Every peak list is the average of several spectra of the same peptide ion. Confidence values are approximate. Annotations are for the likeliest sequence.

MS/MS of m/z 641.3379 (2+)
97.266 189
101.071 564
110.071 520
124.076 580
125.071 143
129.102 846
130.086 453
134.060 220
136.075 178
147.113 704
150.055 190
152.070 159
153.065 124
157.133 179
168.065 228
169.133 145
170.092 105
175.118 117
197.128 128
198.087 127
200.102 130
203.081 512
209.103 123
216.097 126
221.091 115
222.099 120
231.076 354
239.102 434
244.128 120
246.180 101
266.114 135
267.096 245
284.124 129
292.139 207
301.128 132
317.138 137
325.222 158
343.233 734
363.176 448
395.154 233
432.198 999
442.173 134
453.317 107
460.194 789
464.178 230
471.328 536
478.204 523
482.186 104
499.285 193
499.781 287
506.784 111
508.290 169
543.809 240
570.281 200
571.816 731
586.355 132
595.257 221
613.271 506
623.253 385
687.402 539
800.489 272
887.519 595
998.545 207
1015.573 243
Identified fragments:
147.11	y1
246.18	y2
343.23	y3
471.33	y4
586.36	y5
687.40	y6
800.49	y7
887.52	y8
1015.57	y9
508.29	y9²⁺
543.81	y10²⁺
267.10	b2
395.15	b3
482.19	b4
129.10	y1-H2O
130.09	y1-NH3
325.22	y3-H2O
453.32	y4-H2O
998.55	y9-NH3
499.29	y9-H2O²⁺
499.78	y9-NH3²⁺
464.18	b4-H2O
168.07	a1
239.10	a2
101.07	imm(Q)
136.08	imm(Y)
Sequence: Y[Dioxidation]AQSLTDKPVK
Probability: 0.99
Modified residues: dioxidation on Y1
Explained intensity: 46%
Taxon: Escherichia coli
Residues the ladder does not order: none

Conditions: In terms of species, the sample is from Escherichia coli. The data were collected using HCD fragmentation.